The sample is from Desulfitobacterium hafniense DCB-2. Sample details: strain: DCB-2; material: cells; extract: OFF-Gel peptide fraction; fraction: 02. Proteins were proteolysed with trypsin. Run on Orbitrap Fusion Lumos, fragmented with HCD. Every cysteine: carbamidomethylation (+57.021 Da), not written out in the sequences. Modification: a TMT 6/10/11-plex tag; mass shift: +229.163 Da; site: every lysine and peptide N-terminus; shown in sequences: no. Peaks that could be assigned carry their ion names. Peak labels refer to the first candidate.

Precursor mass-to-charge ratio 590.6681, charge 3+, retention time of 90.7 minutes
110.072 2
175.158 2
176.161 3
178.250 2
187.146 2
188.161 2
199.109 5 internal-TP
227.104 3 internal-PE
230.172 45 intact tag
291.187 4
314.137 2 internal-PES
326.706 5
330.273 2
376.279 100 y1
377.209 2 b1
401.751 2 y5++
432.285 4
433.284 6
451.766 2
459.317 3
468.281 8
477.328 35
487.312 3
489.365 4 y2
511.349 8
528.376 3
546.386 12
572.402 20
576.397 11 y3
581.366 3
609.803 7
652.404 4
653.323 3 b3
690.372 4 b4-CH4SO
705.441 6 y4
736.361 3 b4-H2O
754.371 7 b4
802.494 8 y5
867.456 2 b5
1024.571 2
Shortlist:
1. M[+15.9949]FETITPESIK (confidence 0.99)
Modified residues: oxidation on M1; Molecular formula: C74[13C]8H134N14[15N]2O24S; Bond coverage: 9 of 10; Observed mass: 1768.982 Da; Residues whose order the peaks leave open: F2-E3